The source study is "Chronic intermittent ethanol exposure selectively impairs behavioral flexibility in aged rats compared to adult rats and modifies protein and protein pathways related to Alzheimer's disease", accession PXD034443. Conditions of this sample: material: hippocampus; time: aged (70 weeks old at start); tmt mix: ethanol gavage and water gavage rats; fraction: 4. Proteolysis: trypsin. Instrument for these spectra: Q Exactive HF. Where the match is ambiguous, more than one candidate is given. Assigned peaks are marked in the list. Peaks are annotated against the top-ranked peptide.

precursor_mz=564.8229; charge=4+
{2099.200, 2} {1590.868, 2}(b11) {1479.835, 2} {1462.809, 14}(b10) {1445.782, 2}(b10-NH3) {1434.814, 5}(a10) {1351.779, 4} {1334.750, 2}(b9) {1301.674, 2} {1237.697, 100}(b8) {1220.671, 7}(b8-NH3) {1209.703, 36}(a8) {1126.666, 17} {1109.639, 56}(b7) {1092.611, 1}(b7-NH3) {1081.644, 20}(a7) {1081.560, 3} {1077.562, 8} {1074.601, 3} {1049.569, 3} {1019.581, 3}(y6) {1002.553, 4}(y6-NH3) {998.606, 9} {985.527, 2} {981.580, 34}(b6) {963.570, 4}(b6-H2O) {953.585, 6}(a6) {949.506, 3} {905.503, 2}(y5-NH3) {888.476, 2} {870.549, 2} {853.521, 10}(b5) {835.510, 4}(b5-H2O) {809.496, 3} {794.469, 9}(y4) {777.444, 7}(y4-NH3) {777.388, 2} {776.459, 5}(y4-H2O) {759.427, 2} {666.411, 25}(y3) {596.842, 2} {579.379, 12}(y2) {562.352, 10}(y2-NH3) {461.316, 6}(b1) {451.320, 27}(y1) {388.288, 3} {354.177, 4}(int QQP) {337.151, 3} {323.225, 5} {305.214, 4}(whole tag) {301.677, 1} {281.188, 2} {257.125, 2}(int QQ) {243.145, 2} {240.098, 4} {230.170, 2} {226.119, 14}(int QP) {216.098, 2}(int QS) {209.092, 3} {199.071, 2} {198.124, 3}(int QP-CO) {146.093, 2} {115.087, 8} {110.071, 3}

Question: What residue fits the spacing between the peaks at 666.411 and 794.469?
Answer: The peaks are 128.058 apart, matching glutamine (Q) with residue mass 128.059.

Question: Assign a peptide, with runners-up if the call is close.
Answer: (tmtpro)-RPPPTQQQPQQSQK(tmtpro) - secure, 99%

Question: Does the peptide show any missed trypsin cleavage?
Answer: No missed sites.

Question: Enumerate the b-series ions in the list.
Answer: b1, b5, b6, b7, b8, b9, b10 and b11.

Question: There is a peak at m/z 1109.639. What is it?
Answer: That's b7 at m/z 1109.639, in other words the first 7 residues (RPPPTQQ), charge 1+.

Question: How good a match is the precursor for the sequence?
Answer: Calculated m/z 564.8231 implies an error of -0.3 ppm.